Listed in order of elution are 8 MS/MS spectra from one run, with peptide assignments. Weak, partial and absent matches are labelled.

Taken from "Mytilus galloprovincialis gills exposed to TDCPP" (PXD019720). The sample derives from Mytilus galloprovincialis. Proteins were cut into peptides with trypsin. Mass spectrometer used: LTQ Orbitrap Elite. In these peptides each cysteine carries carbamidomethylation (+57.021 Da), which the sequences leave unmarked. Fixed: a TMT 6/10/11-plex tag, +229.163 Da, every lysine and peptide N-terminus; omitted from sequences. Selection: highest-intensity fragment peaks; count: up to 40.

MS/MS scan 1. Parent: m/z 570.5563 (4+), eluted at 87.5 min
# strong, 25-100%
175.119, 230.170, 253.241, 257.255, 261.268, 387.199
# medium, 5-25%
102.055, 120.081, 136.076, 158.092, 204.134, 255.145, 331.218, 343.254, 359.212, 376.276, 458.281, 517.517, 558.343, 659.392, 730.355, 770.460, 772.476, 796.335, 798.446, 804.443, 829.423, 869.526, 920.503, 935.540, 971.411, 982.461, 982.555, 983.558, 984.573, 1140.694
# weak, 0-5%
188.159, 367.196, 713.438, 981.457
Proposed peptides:
1) EVFKDTLNESRDPDR, highly likely, 90%
Modifications: only the fixed ones | Backbone bonds with an ion: 4 of 14 | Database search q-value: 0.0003 | Protein's organism: Mytilus galloprovincialis
Fragment annotation:
  102.055 imm(E)
  120.081 imm(F)
  158.092 y1-NH3+
  175.119 y1+
  230.170 cleaved tag
  331.218 a1+
  359.212 b1+
  387.199 y3+
  458.281 b2+
  829.423 y12-NH3++
  971.411 y8-NH3+

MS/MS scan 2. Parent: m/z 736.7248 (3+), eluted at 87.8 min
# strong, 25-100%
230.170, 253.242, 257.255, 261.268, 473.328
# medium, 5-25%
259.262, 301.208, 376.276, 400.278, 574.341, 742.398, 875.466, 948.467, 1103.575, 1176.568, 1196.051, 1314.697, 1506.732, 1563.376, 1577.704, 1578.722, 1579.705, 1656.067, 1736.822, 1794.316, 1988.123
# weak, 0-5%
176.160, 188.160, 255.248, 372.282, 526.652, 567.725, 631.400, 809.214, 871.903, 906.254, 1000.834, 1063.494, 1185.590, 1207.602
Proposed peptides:
1) AVCKDIDECADPK, almost certain, 99%
Modifications: only the fixed ones | Backbone bonds with an ion: 7 of 12 | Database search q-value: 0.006 | Protein's organism: Mytilus galloprovincialis
Fragment annotation:
  230.170 cleaved tag
  301.208 b1+
  372.282 a2+
  376.276 y1+
  400.278 b2+
  473.328 y2+
  948.467 y6+
  1063.494 y7+
  1176.568 y8+

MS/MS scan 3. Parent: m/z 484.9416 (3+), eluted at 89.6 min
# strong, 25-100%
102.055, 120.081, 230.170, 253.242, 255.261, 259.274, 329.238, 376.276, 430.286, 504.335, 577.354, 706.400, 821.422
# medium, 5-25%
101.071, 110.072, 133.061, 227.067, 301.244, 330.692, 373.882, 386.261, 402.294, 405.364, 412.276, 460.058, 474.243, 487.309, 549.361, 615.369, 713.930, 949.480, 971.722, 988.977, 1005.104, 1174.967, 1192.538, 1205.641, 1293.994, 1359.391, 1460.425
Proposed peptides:
1) VTFEDQQK, almost certain, 99%
Modifications: only the fixed ones | Backbone bonds with an ion: 7 of 7 | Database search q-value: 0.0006 | Protein's organism: Mytilus galloprovincialis
Fragment annotation:
  101.071 imm(Q)
  102.055 imm(E)
  120.081 imm(F)
  230.170 cleaved tag
  301.244 a1+
  329.238 b1+
  376.276 y1+
  402.294 a2+
  412.276 b2-H2O+
  430.286 b2+
  487.309 y2-NH3+
  504.335 y2+
  549.361 a3+
  577.354 b3+
  615.369 y3-NH3+
  706.400 b4+
  821.422 b5+
  949.480 b6+

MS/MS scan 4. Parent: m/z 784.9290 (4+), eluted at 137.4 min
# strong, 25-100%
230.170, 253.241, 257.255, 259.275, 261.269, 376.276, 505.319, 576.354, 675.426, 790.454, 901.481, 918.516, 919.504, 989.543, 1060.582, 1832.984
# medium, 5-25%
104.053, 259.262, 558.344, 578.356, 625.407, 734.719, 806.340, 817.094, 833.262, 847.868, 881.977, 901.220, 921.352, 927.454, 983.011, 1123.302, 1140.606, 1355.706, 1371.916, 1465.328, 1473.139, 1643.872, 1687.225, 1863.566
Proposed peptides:
1) VKADRDEASPYAAMLAAQDVAEK, highly likely, 90%
Modifications: only the fixed ones | Backbone bonds with an ion: 9 of 22 | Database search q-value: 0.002 | Protein's organism: Mytilus galloprovincialis
Fragment annotation:
  104.053 imm(M)
  230.170 cleaved tag
  376.276 y1+
  505.319 y2+
  558.344 y3-H2O+
  576.354 y3+
  675.426 y4+
  790.454 y5+
  901.481 y6-NH3+
  918.516 y6+
  989.543 y7+
  1060.582 y8+
  1832.984 b13+

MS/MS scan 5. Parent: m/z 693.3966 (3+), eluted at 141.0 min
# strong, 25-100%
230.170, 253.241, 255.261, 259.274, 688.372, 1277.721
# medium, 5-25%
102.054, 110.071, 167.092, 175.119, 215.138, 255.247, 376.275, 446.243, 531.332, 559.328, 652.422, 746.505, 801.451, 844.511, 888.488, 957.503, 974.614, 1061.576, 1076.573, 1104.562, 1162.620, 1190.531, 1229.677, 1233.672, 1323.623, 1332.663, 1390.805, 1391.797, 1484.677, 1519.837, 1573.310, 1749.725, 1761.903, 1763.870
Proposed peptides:
1) SELELSSELDTLKR, almost certain, 99%
Modifications: only the fixed ones | Backbone bonds with an ion: 8 of 13 | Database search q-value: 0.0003 | Protein's organism: Mytilus galloprovincialis
Fragment annotation:
  102.054 imm(E)
  175.119 y1+
  230.170 cleaved tag
  446.243 b2+
  531.332 a3+
  559.328 b3+
  688.372 b4+
  746.505 y4+
  801.451 b5+
  844.511 y5-NH3+
  888.488 b6+
  957.503 b7-H2O+
  974.614 y6+
  1104.562 b8+
  1277.721 y9+
  1332.663 b10+
  1390.805 y10+
  1519.837 y11+

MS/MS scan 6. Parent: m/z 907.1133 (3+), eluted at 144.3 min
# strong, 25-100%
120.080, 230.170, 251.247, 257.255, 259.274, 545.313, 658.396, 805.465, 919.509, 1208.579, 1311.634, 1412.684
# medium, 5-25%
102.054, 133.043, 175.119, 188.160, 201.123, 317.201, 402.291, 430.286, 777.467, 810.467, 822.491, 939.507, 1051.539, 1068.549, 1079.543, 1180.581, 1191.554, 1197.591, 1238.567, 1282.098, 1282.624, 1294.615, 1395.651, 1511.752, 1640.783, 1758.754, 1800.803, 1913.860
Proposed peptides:
1) SLDLFNCEVTNEEEYKDR, almost certain, 99%
Modifications: only the fixed ones | Backbone bonds with an ion: 15 of 17 | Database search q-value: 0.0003 | Protein's organism: Mytilus galloprovincialis
Fragment annotation:
  102.054 imm(E)
  120.080 imm(F)
  133.043 imm(C(cam))
  175.119 y1+
  201.123 int VT
  230.170 cleaved tag
  317.201 b1+
  402.291 a2+
  430.286 b2+
  545.313 b3+
  658.396 b4+
  777.467 a5+
  805.465 b5+
  810.467 y4+
  919.509 b6+
  939.507 y5+
  1051.539 a7+
  1068.549 y6+
  1079.543 b7+
  1180.581 a8+
  1191.554 b8-NH3+
  1197.591 y7+
  1208.579 b8+
  1294.615 y8-NH3+
  1311.634 y8+
  1395.651 y9-NH3+
  1412.684 y9+
  1511.752 y10+
  1640.783 y11+

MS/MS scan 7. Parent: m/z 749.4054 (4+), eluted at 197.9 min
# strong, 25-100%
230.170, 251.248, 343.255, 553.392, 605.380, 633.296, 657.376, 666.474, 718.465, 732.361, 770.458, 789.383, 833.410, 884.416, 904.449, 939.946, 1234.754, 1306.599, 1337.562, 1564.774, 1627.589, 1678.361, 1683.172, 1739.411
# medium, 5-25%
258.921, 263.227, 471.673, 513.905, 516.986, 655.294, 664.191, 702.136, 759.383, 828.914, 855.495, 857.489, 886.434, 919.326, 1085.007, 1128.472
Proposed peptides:
1) LPLLIEDAVRPETDDALATVNQDTR, highly likely, 90%
Modifications: only the fixed ones | Backbone bonds with an ion: 7 of 24 | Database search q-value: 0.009
Fragment annotation:
  230.170 cleaved tag
  343.255 b1+
  553.392 b3+
  633.296 y5+
  666.474 b4+
  732.361 y6+
  833.410 y7+
  886.434 y8-H2O+
  904.449 y8+

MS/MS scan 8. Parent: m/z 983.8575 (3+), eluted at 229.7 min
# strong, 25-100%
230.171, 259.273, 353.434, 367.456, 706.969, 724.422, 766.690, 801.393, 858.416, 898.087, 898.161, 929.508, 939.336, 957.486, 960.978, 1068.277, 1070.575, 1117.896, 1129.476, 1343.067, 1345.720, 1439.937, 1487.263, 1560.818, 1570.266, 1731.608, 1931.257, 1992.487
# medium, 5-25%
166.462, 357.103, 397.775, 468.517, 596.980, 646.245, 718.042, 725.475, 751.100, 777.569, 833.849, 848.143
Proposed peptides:
1) DQNVDGVLAAVDATIDSQIAGQYK, about even, 60%
Fragment annotation:
  230.171 cleaved tag
  724.422 y4+
  801.393 b5+
  858.416 b6+
  957.486 b7+
  1070.575 b8+